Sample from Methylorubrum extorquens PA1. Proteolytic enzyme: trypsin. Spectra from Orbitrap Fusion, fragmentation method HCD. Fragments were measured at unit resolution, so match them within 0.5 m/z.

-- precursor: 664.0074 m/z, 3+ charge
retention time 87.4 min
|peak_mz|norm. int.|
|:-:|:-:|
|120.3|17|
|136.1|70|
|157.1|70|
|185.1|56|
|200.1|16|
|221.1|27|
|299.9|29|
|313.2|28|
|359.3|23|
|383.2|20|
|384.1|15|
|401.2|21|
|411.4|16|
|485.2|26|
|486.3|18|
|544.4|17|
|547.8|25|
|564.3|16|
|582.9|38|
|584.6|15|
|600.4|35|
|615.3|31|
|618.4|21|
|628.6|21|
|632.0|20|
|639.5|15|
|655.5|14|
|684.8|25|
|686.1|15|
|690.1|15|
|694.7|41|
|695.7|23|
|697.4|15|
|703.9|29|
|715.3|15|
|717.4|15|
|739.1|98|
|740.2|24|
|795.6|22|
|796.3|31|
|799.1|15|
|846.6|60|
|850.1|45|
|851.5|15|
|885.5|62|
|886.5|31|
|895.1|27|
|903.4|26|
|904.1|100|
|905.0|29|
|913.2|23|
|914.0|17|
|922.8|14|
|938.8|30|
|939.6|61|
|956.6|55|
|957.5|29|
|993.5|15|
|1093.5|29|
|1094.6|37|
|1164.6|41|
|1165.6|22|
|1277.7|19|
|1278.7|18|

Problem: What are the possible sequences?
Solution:
1. LADTLAQLAHAGLDDFYR - 0.99

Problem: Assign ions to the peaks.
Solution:
120.3  F immonium
136.1  Y immonium
157.1  a2+ or y1-H2O+
185.1  b2+
383.2  b4-H2O+ or y10-H2O+++
401.2  b4+
485.2  y3+
544.4  b11-H2O++
582.9  y10++
600.4  y4+
639.5  y11++
697.4  y5-H2O+
715.3  y5+
739.1  y13++
795.6  y14++
885.5  y7+
886.5  y7+ isotope
903.4  y16++
956.6  y8+
957.5  y8+ isotope
1093.5  y9+
1164.6  y10+
1165.6  y10+ isotope
1277.7  y11+
1278.7  y11+ isotope